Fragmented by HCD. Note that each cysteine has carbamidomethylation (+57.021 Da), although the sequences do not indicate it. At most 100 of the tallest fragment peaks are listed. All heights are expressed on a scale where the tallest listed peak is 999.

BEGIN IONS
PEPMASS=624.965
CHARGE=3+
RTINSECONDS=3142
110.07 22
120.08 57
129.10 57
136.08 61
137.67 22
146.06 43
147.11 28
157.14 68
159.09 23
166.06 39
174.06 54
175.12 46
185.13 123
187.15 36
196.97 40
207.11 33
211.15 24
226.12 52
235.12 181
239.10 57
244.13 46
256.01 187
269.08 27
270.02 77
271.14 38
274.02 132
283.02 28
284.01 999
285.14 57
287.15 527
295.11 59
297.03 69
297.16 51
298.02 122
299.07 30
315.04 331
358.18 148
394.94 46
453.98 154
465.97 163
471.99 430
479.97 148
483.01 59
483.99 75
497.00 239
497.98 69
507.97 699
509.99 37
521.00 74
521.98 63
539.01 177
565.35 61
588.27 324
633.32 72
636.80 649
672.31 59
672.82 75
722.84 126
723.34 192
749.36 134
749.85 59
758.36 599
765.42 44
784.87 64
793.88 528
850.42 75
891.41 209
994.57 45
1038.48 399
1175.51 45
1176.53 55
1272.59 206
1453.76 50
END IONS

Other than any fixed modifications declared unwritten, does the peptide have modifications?
The answer is yes: acetylation on the N-terminus.

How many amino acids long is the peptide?
16 amino acid residues.

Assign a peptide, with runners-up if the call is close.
{"[+42.0106]-MLAATAPHFEESWGQR": "99%"}

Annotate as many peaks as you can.
110.07 [imm H], 120.08 [imm F], 146.06 [a1], 157.14 [int. LA-CO], 159.09 [imm W], 174.06 [b1], 175.12 [y1], 185.13 [int. LA], 226.12 [int. AAT-H2O], 235.12 [int. PH], 244.13 [int. AAT], 285.14 [int. HF], 287.15 [b2], 358.18 [b3], 588.27 [y9²⁺], 633.32 [y5], 636.80 [y10²⁺], 672.31 [y11²⁺], 672.82 [y11²⁺+i], 722.84 [y12²⁺], 723.34 [y12²⁺+i], 749.36 [y13-H2O²⁺], 749.85 [y13-NH3²⁺], 758.36 [y13²⁺], 784.87 [y14-H2O²⁺], 793.88 [y14²⁺], 850.42 [y15²⁺], 891.41 [y7], 1038.48 [y8], 1272.59 [y10]

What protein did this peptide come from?
Sterile alpha motif domain-containing protein 7 (SAMD7, Q7Z3H4), residues 165 to 180.